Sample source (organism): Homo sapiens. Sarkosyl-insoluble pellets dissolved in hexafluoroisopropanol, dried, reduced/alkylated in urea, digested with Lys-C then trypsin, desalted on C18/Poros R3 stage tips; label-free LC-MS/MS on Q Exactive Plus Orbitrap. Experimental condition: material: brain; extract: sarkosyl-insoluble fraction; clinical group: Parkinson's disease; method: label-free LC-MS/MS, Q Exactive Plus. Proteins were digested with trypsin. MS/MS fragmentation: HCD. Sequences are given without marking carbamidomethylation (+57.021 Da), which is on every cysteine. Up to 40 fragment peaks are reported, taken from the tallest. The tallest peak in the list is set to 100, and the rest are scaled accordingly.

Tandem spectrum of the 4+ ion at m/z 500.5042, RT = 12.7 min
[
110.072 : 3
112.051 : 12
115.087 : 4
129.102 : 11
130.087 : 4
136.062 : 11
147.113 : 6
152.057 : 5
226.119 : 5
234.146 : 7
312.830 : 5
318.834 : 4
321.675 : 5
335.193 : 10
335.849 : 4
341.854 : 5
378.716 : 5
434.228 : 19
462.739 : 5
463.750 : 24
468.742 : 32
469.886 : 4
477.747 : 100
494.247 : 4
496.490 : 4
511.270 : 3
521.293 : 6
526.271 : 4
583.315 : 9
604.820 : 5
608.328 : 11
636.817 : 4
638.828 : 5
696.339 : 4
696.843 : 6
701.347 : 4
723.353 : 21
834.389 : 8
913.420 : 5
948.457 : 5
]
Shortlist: {"RSRQNPQSPPQDSSVTSK": "very high, 99%"}
Elemental formula: C80H135N29O31; Theoretical neutral mass: 1997.9879 Da; Error: -0.1 ppm; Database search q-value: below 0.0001; Protein match: Protein deacetylase HDAC6 (HDAC6, Q9UBN7); Position in protein: 15-32; Protein's organism: Homo sapiens
Peak assignments: 129.10 is y_1-18, 130.09 is y_1-17, 147.11 is y_1, 226.12 is int. PQ, 234.15 is y_2, 318.83 is b_8^3, 321.68 is b_5^2, 335.19 is y_3, 434.23 is b_7^2, 468.74 is b_8-18^2, 477.75 is b_8^2, 511.27 is b_4-17, 521.29 is y_5, 526.27 is b_9^2, 608.33 is y_6, 638.83 is b_11^2, 696.34 is b_12^2, 696.84 is b_12^2 13C, 723.35 is y_7, 834.39 is y_8-17, 948.46 is y_9